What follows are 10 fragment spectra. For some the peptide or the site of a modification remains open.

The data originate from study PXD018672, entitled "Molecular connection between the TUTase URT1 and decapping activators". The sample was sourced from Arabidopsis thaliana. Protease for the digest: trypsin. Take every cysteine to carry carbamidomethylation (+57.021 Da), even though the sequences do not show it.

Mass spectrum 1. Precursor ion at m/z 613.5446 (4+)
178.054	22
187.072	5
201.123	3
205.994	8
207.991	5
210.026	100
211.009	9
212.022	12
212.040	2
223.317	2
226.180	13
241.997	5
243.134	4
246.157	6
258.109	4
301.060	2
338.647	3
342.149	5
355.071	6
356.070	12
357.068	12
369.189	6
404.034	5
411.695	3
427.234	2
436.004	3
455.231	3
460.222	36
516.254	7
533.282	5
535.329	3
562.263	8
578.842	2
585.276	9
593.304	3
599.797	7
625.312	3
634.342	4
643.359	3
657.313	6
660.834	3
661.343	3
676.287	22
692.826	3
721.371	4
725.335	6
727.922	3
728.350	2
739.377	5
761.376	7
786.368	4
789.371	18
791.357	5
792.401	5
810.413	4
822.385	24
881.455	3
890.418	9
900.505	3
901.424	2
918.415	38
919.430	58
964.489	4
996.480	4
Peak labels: 246.157: y2 | 964.489: y8 | 599.797: y10(2+) | 657.313: y11(2+) | 692.826: y12(2+) | 728.350: y13(2+) | 739.377: b8 | 810.413: b9 | 881.455: b10 | 996.480: b11 | 625.312: y11-CH4SO(2+) | 660.834: y12-CH4SO(2+) | 721.371: b8-H2O | 792.401: b9-H2O
Peptide: GASLHSVSAADAADSFSM[Oxidation]LNKEAR - strong
Residues the ladder does not order: G1-S8, S15-F16, S17-E22, A23-R24

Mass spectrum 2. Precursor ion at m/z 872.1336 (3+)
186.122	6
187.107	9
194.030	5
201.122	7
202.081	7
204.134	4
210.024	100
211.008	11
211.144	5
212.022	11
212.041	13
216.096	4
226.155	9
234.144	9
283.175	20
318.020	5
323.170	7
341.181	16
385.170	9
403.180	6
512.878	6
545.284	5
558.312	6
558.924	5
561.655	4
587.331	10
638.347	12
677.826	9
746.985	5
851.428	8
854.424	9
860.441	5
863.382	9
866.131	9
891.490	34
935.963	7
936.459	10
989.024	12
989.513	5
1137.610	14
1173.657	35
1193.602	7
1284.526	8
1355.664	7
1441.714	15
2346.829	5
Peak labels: 234.144: y2 | 891.490: y9 | 1173.657: y12 | 587.331: y12(2+) | 989.024: y20(2+) | 1137.610: y23(2+) | 226.155: b2 | 341.181: b3 | 638.347: b6 | 1193.602: b12 | 1441.714: b14 | 187.107: y4-NH3(2+) | 323.170: b3-H2O | 545.284: b11-NH3(2+) | 866.131: p-H2O(3+) | 283.175: int PGK
Peptide: KPDPLSPATAQSFTPGKPISGFGVSK - strong
Residues the ladder does not order: K1-P2, P4-S6, P7-S12, F13-T14, P15-K17, P18-V24, S25-K26

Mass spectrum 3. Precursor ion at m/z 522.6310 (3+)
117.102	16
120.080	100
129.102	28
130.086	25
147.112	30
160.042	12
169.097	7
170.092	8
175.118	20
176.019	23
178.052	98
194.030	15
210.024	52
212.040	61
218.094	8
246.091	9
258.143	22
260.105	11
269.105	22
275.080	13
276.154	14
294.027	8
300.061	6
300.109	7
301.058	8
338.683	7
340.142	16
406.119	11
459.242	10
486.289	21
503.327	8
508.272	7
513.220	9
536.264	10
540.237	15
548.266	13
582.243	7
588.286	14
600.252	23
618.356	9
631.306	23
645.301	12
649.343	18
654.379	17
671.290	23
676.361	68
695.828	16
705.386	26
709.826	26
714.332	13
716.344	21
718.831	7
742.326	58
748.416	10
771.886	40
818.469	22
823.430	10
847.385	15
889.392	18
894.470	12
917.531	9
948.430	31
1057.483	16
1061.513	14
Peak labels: 175.118: y1 | 503.327: y4 | 618.356: y5 | 705.386: y6 | 818.469: y7 | 917.531: y8 | 269.105: b2 | 340.142: b3 | 536.264: b5 | 649.343: b6 | 748.416: b7
Peptide: MHAPVLVLSDSLKR - strong
Residues the ladder does not order: M1-H2, P4-V5, S11-K13

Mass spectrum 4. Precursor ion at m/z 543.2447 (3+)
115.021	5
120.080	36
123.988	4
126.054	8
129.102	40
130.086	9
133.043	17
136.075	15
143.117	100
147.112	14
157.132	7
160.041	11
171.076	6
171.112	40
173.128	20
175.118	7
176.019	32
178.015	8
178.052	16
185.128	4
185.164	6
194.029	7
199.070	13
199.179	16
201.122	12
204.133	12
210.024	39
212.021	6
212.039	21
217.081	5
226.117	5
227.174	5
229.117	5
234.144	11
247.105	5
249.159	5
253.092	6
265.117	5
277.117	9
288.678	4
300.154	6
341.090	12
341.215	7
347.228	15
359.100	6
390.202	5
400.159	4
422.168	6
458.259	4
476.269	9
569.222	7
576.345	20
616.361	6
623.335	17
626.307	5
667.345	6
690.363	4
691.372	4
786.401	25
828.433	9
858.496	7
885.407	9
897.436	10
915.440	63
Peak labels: 147.112: y1 | 204.133: y2 | 576.345: y5 | 288.678: y5(2+) | 691.372: y6 | 828.433: y7 | 626.307: y10(2+) | 217.081: b2 | 129.102: y1-H2O | 130.086: y1-NH3 | 199.070: b2-H2O | 359.100: b3-H2O | 120.080: imm. F | 133.043: imm. C(cam)
Peptide: ESCEFFHDPFKGK - very strong
Residues the ladder does not order: E1-S2, E4-F6, P9-K11

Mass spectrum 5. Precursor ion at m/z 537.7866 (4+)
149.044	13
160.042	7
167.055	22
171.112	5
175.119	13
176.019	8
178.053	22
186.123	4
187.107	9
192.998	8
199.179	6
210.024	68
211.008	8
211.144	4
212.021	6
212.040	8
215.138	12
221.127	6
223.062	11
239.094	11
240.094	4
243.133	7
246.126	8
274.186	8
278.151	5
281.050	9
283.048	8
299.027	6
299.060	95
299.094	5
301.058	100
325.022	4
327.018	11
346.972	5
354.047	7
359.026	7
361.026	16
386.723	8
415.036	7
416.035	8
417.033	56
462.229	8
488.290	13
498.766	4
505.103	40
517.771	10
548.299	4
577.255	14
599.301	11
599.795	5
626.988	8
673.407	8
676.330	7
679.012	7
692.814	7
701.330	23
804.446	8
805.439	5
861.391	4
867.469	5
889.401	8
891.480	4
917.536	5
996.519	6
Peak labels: 278.151: y2 | 488.290: y4 | 673.407: y6 | 804.446: y7 | 917.536: y8 | 626.988: y16(3+) | 679.012: y18(3+) | 171.112: b2
Peptide: LGVSMKNDEKELMGKPLMK - strong
Species: Arabidopsis thaliana; Residues the ladder does not order: S4-E11, G14-K15, P16-L17, M18-K19

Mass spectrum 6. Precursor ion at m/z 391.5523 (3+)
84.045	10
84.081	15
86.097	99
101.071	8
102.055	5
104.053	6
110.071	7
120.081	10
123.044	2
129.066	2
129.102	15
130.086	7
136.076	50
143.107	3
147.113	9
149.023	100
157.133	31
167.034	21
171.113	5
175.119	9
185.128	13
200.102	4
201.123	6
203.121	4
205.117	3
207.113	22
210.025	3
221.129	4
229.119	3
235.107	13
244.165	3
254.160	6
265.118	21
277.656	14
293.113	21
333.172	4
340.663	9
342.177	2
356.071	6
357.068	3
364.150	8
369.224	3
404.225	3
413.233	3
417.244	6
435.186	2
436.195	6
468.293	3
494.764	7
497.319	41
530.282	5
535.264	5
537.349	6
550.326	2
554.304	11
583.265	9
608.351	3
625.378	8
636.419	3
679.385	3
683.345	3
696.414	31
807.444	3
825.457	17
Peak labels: 147.113: y1 | 244.165: y2 | 497.319: y4 | 625.378: y5 | 696.414: y6 | 825.457: y7 | 413.233: y7(2+) | 494.764: y8(2+) | 530.282: y9(2+) | 185.128: b2 | 129.102: y1-H2O | 130.086: y1-NH3 | 608.351: y5-NH3 | 679.385: y6-NH3 | 807.444: y7-H2O | 404.225: y7-H2O(2+) | 157.133: a2 | 200.102: int AQ | 207.113: int AY-CO | 235.107: int AY | 254.160: int PR | 265.118: int YE-CO | 293.113: int YE | 364.150: int AYE | 435.186: int AYEA | 84.045: imm. E-H2O | 84.081: imm. K-NH3 | 86.097: imm. L/I | 101.071: imm. Q | 102.055: imm. E | 136.076: imm. Y
Peptide: LAYEAQPRPK - very strong
Residues the ladder does not order: P7-R8

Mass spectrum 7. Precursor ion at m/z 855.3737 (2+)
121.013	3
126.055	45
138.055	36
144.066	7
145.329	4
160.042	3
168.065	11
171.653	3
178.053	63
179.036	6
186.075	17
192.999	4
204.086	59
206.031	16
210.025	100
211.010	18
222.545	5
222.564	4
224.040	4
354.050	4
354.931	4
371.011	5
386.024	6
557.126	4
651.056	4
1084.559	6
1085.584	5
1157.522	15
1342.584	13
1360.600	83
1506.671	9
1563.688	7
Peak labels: none made
Peptide: no confident match

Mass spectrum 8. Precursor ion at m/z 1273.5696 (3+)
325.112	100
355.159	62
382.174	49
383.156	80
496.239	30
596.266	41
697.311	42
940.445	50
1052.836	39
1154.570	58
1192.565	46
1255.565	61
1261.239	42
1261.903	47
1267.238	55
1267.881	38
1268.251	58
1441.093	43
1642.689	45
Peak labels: none made
Peptide: none found

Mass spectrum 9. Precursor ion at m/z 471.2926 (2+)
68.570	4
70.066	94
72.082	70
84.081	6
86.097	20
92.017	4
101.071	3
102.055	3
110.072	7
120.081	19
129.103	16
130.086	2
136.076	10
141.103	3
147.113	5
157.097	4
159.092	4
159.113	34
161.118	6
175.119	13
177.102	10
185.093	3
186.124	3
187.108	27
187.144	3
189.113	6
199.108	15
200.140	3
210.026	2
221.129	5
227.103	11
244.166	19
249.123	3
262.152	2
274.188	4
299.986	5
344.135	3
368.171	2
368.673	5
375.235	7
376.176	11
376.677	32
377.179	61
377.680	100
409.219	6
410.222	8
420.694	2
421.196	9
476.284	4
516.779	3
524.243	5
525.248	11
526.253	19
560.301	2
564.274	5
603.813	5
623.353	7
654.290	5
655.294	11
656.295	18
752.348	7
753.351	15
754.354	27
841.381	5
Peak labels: none made
Peptide: unassigned

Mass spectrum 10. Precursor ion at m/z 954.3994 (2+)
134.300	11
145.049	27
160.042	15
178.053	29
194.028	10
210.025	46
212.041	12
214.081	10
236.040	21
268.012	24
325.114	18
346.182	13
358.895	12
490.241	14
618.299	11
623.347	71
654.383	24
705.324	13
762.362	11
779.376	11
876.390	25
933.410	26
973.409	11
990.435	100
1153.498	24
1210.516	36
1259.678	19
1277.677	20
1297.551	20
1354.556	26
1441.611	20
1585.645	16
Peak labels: none made
Peptide: no reliable match